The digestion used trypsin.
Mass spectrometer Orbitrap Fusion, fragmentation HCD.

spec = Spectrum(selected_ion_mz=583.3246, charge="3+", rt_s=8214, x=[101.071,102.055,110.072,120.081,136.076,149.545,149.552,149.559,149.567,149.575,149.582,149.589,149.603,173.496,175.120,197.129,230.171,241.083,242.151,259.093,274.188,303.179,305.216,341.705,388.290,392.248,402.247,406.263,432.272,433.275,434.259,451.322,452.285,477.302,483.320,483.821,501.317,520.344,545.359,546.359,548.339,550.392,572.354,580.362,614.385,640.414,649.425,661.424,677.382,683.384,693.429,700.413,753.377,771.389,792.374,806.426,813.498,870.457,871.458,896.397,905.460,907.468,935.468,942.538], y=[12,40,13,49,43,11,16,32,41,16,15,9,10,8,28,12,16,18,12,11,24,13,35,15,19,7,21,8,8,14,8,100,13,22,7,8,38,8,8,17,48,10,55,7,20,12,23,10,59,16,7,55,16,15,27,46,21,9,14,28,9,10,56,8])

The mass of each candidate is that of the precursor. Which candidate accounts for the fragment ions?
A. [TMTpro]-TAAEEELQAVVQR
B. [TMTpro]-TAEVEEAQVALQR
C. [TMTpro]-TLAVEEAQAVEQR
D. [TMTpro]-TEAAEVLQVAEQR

A, sequence [TMTpro]-TAAEEELQAVVQR.

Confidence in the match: 99%
What each peak is: 101.07 [imm(Q)]; 102.06 [imm(E)]; 175.12 [y1]; 303.18 [y2]; 305.22 [cleaved tag]; 402.25 [y3]; 406.26 [b1]; 477.30 [b2]; 501.32 [y4]; 520.34 [a3]; 548.34 [b3]; 572.35 [y5]; 677.38 [b4]; 683.38 [y6-17]; 700.41 [y6]; 806.43 [b5]; 813.50 [y7]; 907.47 [a6]; 935.47 [b6]; 942.54 [y8]